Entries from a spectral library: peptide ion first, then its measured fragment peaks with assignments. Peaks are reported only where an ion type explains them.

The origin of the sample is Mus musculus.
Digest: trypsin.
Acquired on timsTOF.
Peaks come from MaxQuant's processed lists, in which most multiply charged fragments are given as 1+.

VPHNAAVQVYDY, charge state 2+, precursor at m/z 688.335
<101.071, 227> <imm(Q)>
<110.072, 176> <imm(H)>
<136.076, 999> <imm(Y)>
<182.081, 208> <y1>
<242.150, 69> <internal AAV>
<279.097, 243> <y2-H2O>
<297.108, 260> <y2>
<519.269, 62> <b5>
<590.305, 187> <b6>
<817.433, 501> <b8>
<916.498, 216> <b9>
Probability correct: 95%
Alternative assignments: VPHNAAQVVYDY | 5%

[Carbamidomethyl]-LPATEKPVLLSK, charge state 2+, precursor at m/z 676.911
<102.055, 120> <imm(E)>
<129.102, 381> <y1-H2O>
<130.087, 112> <y1-NH3>
<143.118, 976> <a1>
<147.113, 212> <y1>
<234.145, 200> <y2>
<268.166, 74> <b2>
<656.435, 156> <y6>
<697.390, 89> <b6>
<1014.627, 78> <y9>
<1085.655, 192> <y10>
<1164.700, 85> <y11-H2O>
<1182.709, 999> <y11>
<1352.810, 566> <precursor>
Probability correct: 90%

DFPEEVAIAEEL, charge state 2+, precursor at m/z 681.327
<102.055, 554> <imm(E)>
<120.081, 339> <imm(F)>
<132.102, 594> <y1>
<157.133, 69> <internal AI-CO>
<173.092, 170> <internal AE-CO>
<185.129, 116> <internal AI>
<199.107, 64> <internal PE-CO>
<201.087, 558> <internal AE>
<227.102, 301> <internal PE>
<231.097, 55> <internal EE-CO>
<235.108, 588> <a2>
<241.082, 140> <internal EE-H2O>
<243.134, 999> <y2-H2O>
<259.092, 178> <internal EE>
<261.144, 189> <y2>
<263.102, 105> <b2>
<300.155, 68> <internal EVA>
<330.129, 233> <internal AEE>
<356.145, 596> <internal PEE>
<372.172, 129> <y3-H2O>
<390.188, 53> <y3>
<443.214, 61> <y4-H2O>
<455.214, 334> <internal PEEV>
<461.225, 56> <y4>
<526.251, 350> <internal PEEVA>
<618.241, 81> <b5>
<639.335, 179> <internal PEEVAI>
<717.307, 102> <b6>
<788.344, 180> <b7>
<901.431, 66> <b8>
Probability correct: 99%